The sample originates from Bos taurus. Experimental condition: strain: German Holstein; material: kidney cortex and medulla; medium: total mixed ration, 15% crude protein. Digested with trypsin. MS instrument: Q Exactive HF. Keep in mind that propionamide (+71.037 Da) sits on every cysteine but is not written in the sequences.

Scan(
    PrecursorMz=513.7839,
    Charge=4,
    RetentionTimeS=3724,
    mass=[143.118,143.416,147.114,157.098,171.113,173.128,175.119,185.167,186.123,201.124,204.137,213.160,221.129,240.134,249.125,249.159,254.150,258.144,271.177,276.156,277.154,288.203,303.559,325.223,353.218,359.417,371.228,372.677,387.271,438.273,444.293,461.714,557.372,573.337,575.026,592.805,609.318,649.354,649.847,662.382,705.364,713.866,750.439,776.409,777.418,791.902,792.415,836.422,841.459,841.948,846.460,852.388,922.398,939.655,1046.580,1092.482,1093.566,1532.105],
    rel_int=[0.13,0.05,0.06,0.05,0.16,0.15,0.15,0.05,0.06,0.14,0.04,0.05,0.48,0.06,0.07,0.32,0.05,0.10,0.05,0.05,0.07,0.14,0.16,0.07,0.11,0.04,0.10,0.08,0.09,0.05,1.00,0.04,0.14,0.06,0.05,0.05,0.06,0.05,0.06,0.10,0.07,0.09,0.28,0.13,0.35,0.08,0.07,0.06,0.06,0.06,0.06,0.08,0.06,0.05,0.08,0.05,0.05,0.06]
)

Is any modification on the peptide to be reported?
No, nothing to report.

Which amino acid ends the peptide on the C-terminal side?
The residue is arginine (R).

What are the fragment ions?
y1	175.119
y2	288.203
y3	387.271
y4	444.293
y5	557.372
y8	846.460
y10	1046.580
y13^2	649.354
y14^2	713.866
y16^2	791.902
y17^2	841.459
b2	171.113
b3	258.144
b4	371.228
b12	1093.566
y2-17	271.177
y14-17^2	705.364
b3-18	240.134
b4-18	353.218
a2	143.118
internal VG	157.098
internal SL-28	173.128
internal SL	201.124
internal LV	213.160

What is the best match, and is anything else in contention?
VASLVGVEGGHSIDSSLGVLR
Confidence in the match: secure, 99%
Not ruled out: none found

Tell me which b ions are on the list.
b2, b3, b4 and b12.

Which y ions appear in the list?
y1, y2, y3, y4, y5, y8, y10, y13, y14, y16 and y17.

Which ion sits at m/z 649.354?
m/z: 649.354 | Ion: y13^2 | Description: the last 13 residues (GGHSIDSSLGVLR), charge 2+